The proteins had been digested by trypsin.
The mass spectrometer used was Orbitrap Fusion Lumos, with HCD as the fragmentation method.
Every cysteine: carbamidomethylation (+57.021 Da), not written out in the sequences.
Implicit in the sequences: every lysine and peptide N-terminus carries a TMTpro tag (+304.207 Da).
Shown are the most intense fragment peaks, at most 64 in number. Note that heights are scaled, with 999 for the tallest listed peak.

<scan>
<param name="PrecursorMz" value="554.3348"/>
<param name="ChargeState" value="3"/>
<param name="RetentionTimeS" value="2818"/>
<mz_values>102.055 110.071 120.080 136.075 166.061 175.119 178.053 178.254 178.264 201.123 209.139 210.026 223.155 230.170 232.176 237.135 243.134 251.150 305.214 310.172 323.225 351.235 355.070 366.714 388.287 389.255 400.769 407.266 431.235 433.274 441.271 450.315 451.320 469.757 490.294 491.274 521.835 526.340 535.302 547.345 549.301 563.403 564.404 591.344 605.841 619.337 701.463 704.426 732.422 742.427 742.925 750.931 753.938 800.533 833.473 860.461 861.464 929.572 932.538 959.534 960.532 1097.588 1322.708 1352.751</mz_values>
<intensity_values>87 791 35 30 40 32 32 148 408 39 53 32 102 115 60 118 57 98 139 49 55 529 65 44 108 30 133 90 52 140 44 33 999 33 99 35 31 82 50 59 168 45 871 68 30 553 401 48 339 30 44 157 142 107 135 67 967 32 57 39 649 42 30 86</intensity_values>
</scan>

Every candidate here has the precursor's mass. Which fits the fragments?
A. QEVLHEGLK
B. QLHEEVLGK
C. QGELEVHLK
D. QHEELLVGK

C
The b and y ion matches total 6 for A, 3 for B, 17 for C and 3 for D.

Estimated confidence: confident
Peak labels:
m/z 451.320: y1
m/z 564.404: y2
m/z 701.463: y3
m/z 351.235: y3++
m/z 800.533: y4
m/z 400.769: y4++
m/z 929.572: y5
m/z 521.835: y6++
m/z 433.274: b1
m/z 490.294: b2
m/z 619.337: b3
m/z 732.422: b4
m/z 861.464: b5
m/z 960.532: b6
m/z 1097.588: b7
m/z 549.301: b7++
m/z 605.841: b8++
m/z 591.344: a3
m/z 704.426: a4
m/z 833.473: a5
m/z 932.538: a6
m/z 209.139: int. VH-CO
m/z 223.155: int. HL-CO
m/z 237.135: int. VH
m/z 243.134: int. EL
m/z 251.150: int. HL
m/z 102.055: E immonium
m/z 110.071: H immonium
m/z 305.214: whole tag